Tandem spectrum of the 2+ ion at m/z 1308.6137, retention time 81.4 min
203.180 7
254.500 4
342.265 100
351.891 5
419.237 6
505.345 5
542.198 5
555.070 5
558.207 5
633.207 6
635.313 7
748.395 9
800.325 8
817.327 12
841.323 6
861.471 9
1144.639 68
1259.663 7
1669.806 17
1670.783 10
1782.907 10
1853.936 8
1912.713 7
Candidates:
1) C[Carbamidomethyl]NNGGFLAIC[Carbamidomethyl]SYDPSVILSERPF	highly likely, 90%
Modified residues: carbamidomethylation on C1 and carbamidomethylation on C10
Theoretical neutral mass: 2615.2148 Da
Bonds covered: 9 of 22
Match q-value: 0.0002
Order not fixed by the main ion series: C1-L7, C10-Y12, P14-V16, S19-E20, R21-F23
Annotated peaks:
203.180 7 unknown
254.500 4 unknown
342.265 100 unknown
351.891 5 unknown
419.237 6 y3
505.345 5 unknown
542.198 5 unknown
555.070 5 unknown
558.207 5 unknown
633.207 6 b6-NH3
635.313 7 y5
748.395 9 y6
800.325 8 unknown
817.327 12 b8-NH3
841.323 6 unknown
861.471 9 y7
1144.639 68 y10
1259.663 7 y11
1669.806 17 y14
1670.783 10 unknown
1782.907 10 y15
1853.936 8 y16
1912.713 7 unknown

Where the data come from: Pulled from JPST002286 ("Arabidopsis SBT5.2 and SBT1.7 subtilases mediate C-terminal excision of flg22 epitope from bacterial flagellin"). The study sought Arabidopsis apoplastic proteases that cleave bacterial flagellin at the C-terminus of the flg22 epitope. Proteins secreted into submerged culture medium were separated by native two-dimensional electrophoresis, active gel pieces were found with a fluorescence-quenching substrate and identified by in-gel digestion proteomics. Flagellin digests made with medium from wild-type and subtilase mutant plants were compared, and the leaf apoplast proteome was compared with the submerged culture medium proteome. Sample conditions: organism: Arabidopsis thaliana; strain: Columbia; material: submerged culture medium; genotype: wild type; medium: B5 liquid medium with 1% sucrose; extract: Lys-C/trypsin digest. Peptides were generated by digestion with trypsin. Instrument: Q Exactive (fragmentation by HCD).